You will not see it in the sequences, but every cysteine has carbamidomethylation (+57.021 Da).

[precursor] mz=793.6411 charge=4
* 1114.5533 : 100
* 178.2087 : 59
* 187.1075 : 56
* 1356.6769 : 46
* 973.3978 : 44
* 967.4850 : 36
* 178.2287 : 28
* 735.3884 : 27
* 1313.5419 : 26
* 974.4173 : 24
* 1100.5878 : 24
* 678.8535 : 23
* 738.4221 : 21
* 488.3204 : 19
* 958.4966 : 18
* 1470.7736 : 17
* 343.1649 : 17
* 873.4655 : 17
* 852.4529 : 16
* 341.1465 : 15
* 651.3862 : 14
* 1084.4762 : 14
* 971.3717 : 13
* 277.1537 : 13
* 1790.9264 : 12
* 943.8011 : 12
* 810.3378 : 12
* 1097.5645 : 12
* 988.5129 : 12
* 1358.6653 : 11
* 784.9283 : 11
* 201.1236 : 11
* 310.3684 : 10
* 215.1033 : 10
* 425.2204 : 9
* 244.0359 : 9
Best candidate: DVQAGSHDYPGEGIYLLK(+114.04)FDNSYSLLR [secure, 99%]
Molecular formula: C142H211N37O46; Theoretical neutral mass: 3170.5309 Da; Precursor mass error: +1.4 ppm; Matched intensity: 65%; Cleavages seen: 14 of 26
Peak annotations: 187.11 -> a2, 201.12 -> int. SL, 215.10 -> b2, 277.15 -> int. IY, 341.15 -> int. PGEG, 343.16 -> b3, 488.32 -> y4, 651.39 -> y5, 678.85 -> y10^2, 735.39 -> y11^2, 738.42 -> y6, 810.34 -> b8, 852.45 -> y7, 873.47 -> y13^2, 943.80 -> y24^3, 967.49 -> y8, 973.40 -> b9, 1114.55 -> y9, 1313.54 -> b13, 1356.68 -> y10

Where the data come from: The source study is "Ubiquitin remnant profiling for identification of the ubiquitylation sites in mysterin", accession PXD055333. The sample comes from Homo sapiens. Conditions of this sample: strain: HEK293T; material: cells; genotype: mysterin RING finger and RZ finger mutant (H4014N/H4509A) overexpression; extract: K-ε-GG ubiquitin remnant peptide enrichment. Enzymatic digestion was performed using trypsin. MS2 spectra: HCD, acquired on Orbitrap Fusion Lumos.